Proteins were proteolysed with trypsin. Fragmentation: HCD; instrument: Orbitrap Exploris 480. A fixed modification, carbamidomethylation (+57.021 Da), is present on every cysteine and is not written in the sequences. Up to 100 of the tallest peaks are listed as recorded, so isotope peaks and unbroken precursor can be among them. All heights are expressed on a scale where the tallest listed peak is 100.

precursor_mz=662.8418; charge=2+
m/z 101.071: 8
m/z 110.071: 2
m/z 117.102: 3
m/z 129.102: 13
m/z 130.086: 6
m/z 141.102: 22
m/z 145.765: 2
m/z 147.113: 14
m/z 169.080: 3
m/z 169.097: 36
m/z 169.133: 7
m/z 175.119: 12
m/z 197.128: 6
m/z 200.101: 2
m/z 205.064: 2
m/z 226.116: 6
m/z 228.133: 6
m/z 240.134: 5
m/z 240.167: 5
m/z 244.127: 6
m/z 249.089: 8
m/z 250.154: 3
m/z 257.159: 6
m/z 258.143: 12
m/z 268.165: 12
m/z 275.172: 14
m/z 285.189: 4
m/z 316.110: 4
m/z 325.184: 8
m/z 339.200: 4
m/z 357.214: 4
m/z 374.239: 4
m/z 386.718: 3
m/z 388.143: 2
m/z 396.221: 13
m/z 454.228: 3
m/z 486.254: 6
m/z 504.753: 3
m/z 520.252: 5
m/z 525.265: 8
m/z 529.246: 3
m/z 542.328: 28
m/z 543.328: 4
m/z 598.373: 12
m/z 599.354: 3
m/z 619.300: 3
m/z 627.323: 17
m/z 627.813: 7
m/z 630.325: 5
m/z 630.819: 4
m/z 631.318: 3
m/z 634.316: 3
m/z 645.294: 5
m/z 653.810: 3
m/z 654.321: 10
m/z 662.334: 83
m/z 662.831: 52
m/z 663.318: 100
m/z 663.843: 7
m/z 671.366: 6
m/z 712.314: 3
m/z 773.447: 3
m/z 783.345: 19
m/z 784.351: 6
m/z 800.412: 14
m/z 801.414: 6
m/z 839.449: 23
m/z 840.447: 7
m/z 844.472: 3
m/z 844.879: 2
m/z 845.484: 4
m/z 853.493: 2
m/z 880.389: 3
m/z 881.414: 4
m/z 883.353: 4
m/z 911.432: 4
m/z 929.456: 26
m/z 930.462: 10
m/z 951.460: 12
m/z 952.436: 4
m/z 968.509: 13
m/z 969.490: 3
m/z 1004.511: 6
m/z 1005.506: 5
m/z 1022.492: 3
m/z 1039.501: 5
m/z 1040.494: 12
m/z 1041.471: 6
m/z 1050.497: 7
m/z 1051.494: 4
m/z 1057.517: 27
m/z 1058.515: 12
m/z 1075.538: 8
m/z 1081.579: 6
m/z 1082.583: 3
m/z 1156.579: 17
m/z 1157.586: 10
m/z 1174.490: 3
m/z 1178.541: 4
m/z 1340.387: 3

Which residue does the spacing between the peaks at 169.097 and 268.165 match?
A gap of 99.068 fits valine (V), residue mass 99.068.

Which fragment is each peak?
147.113 y(1), 275.172 y(2), 374.239 y(3), 542.328 y(5), 671.366 y(6), 800.412 y(7), 929.456 y(8), 1057.517 y(9), 1156.579 y(10), 627.323 y(11)^2+, 169.097 b(2), 268.165 b(3), 396.221 b(4), 525.265 b(5), 654.321 b(6), 783.345 b(7), 880.389 b(8), 1050.497 b(10), 129.102 y(1)-18, 130.086 y(1)-17, 257.159 y(2)-18, 258.143 y(2)-17, 357.214 y(3)-17, 911.432 y(8)-18, 1039.501 y(9)-18, 1040.494 y(9)-17, 520.252 y(9)-18^2+, 250.154 b(3)-18, 141.102 a(2), 240.167 a(3), 169.133 internal-PV-28, 197.128 internal-PV, 228.133 internal-VQ, 325.184 internal-PVQ, 454.228 internal-PVQE, 712.314 internal-PVQEEE, 101.071 Q immonium, 543.328 y(5) isotope, 784.351 b(7) isotope, 801.414 y(7) isotope, 930.462 y(8) isotope, 1051.494 b(10) isotope, 1058.515 y(9) isotope, 1157.586 y(10) isotope

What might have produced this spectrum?
APVQEEEPAVQK (firm)

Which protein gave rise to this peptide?
DUF459 domain-containing protein (RL4083, Q1MBW1, Rhizobium johnstonii), residues 93 to 104; the same sequence is also encoded elsewhere (other genes: 1).

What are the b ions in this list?
b2, b3, b4, b5, b6, b7, b8 and b10.